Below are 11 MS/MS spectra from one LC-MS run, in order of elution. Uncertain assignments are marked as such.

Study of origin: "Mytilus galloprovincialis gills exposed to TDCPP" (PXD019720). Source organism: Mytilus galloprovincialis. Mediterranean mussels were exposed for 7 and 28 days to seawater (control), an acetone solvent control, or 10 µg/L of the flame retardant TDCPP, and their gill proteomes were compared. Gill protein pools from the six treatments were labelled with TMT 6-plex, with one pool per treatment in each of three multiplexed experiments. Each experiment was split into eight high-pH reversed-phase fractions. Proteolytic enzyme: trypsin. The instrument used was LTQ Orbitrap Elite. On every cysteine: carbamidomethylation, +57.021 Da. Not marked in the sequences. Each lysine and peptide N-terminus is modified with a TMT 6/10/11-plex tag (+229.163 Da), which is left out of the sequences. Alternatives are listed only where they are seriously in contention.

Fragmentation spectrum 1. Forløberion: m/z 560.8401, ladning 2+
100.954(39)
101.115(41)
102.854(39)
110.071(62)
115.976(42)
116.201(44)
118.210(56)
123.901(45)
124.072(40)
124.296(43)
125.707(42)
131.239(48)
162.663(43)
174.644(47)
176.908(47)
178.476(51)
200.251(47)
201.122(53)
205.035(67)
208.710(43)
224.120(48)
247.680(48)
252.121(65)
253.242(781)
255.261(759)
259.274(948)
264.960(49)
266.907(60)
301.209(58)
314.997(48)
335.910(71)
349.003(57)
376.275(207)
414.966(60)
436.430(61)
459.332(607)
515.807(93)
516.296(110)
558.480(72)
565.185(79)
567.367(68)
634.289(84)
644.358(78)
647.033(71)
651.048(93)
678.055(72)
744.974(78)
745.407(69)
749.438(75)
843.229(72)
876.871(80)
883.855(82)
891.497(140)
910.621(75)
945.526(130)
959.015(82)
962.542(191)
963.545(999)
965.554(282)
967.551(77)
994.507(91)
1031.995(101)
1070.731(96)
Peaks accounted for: 301.21: b1, 376.28: y1, 516.30: b4, 644.36: b5, 745.41: b6, 749.44: y5
Suggested sequence: AAGSQTK
Confidence: 60%

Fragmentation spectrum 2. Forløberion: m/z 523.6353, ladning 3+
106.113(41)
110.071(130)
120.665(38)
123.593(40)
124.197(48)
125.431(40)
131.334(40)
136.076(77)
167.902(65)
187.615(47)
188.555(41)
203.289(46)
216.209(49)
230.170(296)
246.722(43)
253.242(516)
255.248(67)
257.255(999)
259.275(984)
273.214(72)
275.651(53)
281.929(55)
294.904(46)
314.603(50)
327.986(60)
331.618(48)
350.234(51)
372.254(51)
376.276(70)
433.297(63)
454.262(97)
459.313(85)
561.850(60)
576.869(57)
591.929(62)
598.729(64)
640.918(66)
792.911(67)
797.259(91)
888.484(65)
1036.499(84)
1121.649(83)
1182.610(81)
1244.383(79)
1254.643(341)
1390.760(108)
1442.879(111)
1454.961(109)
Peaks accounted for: no assignments
Suggested sequence: none found

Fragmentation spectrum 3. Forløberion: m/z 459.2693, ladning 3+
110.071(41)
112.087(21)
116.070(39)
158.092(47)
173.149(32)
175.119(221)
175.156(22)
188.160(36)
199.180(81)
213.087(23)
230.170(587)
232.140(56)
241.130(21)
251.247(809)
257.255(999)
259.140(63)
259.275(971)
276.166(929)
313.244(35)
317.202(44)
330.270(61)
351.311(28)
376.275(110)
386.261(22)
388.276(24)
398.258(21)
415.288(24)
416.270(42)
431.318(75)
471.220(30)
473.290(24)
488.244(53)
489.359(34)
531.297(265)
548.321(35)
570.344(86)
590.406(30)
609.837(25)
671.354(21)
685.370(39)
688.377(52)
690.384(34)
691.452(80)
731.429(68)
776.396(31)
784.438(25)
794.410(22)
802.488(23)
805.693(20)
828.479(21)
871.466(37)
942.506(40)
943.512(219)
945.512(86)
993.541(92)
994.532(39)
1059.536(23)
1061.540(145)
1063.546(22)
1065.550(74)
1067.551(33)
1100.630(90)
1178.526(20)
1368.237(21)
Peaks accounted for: 112.09: immonium R-NH3, 158.09: y1-NH3, 175.12: y1, 230.17: intact tag, 259.14: y2-NH3, 276.17: y2, 317.20: b1, 388.28: a2, 398.26: b2-H2O, 416.27: b2, 471.22: y4-NH3, 488.24: y4, 531.30: b3, 570.34: internal-DKP, 685.37: internal-DKPD, 828.48: y5-NH3, 943.51: y6-NH3, 1100.63: b6
Suggested sequence: SVDKPDTR
Confidence: 95%
Source protein: Signal recognition particle subunit SRP72 (MGAL_10B069153, A0A8B6EM39)

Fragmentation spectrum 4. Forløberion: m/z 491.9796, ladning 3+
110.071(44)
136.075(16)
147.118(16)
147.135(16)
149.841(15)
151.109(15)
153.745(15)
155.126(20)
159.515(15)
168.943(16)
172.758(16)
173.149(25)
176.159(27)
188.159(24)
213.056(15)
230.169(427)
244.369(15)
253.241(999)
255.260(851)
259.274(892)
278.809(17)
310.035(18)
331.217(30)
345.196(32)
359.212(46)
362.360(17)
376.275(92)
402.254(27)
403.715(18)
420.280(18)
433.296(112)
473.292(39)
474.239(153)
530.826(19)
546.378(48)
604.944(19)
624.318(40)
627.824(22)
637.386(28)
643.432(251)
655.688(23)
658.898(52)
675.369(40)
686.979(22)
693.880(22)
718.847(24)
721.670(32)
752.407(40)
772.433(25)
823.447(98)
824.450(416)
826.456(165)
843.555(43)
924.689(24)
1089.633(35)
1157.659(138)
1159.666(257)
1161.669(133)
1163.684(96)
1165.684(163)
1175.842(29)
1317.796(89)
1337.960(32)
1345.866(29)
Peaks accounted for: 230.17: intact tag, 331.22: a1, 359.21: b1, 376.28: y1, 433.30: y2, 474.24: b2, 546.38: y3, 643.43: y4
Suggested sequence: EDKPLGK
Confidence: 90%
Source protein: Radial spoke head 1 homolog (MGAL_10B001811, A0A8B6D4J4)

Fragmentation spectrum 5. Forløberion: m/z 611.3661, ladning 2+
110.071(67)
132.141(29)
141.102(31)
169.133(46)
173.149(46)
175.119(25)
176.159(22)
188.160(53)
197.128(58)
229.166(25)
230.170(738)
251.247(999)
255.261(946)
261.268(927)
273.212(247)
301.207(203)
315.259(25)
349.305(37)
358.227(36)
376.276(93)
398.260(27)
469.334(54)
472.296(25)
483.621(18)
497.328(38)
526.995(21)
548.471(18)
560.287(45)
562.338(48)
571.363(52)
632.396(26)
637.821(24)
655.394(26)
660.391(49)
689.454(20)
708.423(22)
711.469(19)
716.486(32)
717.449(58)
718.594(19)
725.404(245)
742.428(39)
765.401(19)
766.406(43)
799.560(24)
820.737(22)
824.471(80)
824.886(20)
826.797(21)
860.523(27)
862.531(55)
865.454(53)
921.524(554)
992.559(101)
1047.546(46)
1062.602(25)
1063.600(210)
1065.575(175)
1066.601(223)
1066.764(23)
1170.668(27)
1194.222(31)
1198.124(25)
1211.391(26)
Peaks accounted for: no assignments
Suggested sequence: no reliable match

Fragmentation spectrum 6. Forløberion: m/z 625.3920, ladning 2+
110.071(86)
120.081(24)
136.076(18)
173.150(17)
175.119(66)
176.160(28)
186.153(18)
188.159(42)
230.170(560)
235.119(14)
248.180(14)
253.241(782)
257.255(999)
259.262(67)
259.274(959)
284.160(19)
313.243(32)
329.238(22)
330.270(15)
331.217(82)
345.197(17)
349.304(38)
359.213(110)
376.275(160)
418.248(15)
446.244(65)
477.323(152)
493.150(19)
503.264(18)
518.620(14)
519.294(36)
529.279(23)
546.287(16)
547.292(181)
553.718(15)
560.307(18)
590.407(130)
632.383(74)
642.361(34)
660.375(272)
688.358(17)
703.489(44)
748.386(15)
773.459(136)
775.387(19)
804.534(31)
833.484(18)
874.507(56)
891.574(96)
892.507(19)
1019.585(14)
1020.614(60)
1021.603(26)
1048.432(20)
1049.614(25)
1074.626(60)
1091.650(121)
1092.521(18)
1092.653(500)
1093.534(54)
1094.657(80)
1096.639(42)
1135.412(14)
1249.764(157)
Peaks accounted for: 230.17: intact tag, 331.22: a1, 359.21: b1, 376.28: y1, 418.25: a2, 446.24: b2, 477.32: y2, 519.29: a3, 529.28: b3-H2O, 547.29: b3, 590.41: y3, 632.38: a4, 642.36: b4-H2O, 660.38: b4, 703.49: y4, 773.46: b5, 804.53: y5, 874.51: b6, 891.57: y6
Suggested sequence: ESTIITK
Confidence: 90%

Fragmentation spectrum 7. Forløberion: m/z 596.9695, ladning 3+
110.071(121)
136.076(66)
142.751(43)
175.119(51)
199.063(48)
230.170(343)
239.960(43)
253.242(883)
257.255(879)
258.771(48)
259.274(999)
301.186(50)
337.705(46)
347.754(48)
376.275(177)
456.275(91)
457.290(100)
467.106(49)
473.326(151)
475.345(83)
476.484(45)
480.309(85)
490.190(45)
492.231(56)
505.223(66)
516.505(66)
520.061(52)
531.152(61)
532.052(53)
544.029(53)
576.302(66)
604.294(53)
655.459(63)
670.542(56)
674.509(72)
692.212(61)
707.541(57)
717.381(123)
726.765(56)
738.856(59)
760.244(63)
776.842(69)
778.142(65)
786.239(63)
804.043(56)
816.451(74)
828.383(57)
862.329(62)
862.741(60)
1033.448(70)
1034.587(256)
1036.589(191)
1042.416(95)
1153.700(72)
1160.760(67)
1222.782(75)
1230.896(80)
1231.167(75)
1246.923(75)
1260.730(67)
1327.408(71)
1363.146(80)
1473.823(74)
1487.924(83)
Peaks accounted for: no assignments
Suggested sequence: none found

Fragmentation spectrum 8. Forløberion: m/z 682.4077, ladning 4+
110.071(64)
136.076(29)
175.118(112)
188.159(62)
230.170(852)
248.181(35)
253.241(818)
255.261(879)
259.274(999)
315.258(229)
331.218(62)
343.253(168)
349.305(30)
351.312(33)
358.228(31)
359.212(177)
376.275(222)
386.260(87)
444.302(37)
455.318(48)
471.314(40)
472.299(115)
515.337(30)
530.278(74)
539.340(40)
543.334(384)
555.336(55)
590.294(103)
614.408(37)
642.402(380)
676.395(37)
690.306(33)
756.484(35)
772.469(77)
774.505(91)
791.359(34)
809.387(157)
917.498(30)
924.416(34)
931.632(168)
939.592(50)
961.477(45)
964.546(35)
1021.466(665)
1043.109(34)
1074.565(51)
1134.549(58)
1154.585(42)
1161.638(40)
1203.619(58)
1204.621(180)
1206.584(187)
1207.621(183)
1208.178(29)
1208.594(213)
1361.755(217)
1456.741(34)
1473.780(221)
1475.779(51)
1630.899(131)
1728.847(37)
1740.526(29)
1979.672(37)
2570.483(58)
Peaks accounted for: no assignments
Suggested sequence: none found

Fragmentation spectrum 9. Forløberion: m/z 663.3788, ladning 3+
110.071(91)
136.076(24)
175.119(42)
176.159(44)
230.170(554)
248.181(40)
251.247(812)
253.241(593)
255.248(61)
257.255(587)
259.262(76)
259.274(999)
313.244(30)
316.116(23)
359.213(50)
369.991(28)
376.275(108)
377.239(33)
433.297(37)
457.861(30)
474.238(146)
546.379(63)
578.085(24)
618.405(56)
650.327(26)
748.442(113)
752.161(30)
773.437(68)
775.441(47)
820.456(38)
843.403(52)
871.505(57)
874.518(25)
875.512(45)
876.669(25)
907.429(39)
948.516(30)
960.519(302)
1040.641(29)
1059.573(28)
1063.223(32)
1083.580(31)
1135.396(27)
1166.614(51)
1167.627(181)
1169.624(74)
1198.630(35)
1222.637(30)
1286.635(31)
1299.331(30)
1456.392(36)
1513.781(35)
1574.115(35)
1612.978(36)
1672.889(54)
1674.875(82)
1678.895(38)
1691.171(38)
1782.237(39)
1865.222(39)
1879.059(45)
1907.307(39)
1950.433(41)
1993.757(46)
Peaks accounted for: no assignments
Suggested sequence: no reliable match

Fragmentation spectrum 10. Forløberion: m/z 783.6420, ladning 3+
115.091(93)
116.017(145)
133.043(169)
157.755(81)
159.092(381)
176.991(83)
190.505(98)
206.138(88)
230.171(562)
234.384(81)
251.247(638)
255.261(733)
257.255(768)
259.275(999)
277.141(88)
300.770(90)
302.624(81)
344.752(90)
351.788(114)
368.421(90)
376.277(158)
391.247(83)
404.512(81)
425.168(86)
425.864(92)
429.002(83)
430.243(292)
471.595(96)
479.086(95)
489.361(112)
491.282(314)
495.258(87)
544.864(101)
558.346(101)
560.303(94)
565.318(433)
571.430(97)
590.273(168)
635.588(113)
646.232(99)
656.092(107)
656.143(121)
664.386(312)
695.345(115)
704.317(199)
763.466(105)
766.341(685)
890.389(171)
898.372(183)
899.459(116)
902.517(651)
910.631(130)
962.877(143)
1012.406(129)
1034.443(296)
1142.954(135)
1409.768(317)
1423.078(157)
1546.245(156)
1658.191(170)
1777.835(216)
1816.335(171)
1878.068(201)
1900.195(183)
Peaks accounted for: 133.04: immonium C(cam), 159.09: immonium W, 230.17: intact tag, 430.24: y4, 491.28: b2, 590.27: y5, 704.32: y6, 766.34: b4, 890.39: y7, 1034.44: y9
Suggested sequence: FNCDCNCDGSWNCPASR
Confidence: 90%
Source protein: Uncharacterized protein (MGAL_10B054671, A0A8B6E647)

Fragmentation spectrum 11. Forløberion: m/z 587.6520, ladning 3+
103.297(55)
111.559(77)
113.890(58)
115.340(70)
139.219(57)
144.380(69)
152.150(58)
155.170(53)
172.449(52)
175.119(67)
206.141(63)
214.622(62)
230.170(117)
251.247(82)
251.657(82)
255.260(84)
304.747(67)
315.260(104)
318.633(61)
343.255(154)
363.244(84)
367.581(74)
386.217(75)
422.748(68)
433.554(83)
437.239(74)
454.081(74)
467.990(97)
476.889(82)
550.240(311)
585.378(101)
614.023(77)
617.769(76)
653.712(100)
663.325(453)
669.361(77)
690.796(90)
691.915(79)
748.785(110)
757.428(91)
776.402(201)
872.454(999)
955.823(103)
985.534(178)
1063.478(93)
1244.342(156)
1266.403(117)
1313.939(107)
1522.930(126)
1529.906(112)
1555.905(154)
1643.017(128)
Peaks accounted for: no assignments
Suggested sequence: no confident match